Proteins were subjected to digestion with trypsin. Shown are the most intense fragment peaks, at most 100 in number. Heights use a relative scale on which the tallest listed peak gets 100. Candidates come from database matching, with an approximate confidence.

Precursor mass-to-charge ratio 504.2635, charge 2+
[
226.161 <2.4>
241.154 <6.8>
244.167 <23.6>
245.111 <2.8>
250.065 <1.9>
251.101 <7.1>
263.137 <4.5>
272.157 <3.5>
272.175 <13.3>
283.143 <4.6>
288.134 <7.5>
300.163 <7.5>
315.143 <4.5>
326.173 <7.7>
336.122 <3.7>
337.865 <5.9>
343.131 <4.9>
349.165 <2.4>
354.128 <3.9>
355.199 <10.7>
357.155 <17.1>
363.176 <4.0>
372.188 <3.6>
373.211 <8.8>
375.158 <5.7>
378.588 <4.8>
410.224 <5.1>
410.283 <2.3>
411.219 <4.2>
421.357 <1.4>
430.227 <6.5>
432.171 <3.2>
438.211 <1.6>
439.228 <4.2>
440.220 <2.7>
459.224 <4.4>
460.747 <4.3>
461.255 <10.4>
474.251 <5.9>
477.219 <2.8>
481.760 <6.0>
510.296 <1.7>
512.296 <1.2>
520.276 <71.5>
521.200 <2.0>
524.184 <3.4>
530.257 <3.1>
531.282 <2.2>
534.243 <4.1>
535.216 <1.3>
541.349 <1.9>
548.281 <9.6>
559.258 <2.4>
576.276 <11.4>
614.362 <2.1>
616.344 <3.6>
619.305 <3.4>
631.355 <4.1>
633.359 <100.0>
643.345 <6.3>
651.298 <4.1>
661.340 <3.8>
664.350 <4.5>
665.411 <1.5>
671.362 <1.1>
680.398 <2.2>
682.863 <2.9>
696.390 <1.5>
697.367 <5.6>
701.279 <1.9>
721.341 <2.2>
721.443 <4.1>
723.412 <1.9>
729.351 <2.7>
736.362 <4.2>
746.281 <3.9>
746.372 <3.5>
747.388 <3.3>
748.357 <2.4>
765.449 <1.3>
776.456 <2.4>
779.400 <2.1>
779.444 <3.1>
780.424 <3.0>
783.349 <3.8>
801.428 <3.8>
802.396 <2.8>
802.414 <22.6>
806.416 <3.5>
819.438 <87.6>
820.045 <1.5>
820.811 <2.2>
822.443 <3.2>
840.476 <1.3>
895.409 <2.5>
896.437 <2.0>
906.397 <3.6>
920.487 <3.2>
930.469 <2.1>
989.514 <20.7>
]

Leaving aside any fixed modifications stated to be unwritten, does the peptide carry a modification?
No, none to report.

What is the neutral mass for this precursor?
Subtract 1.00728 from the m/z and multiply the result by 2: 1006.512 Da.

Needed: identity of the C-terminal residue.
Lysine, i.e. K.

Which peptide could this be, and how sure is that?
1) STWLFEPK (high)

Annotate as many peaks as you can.
y2 = 244.167, internal-TW = 288.134, y3-H2O = 355.199, b3-H2O = 357.155, y3 = 373.211, y6 2+ = 410.224, y7 2+ = 460.747, y4 = 520.276, y5 = 633.359, y6-H2O = 801.428, y6-NH3 = 802.414, y6 = 819.438, y7 = 920.487

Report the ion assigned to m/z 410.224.
Ion y6 2+ is the peak at m/z 410.224: the last 6 residues (WLFEPK), charge 2+.

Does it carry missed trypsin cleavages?
No site was missed.

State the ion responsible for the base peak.
Peak m/z 633.359 -> y5: the last 5 residues (LFEPK), charge 1+.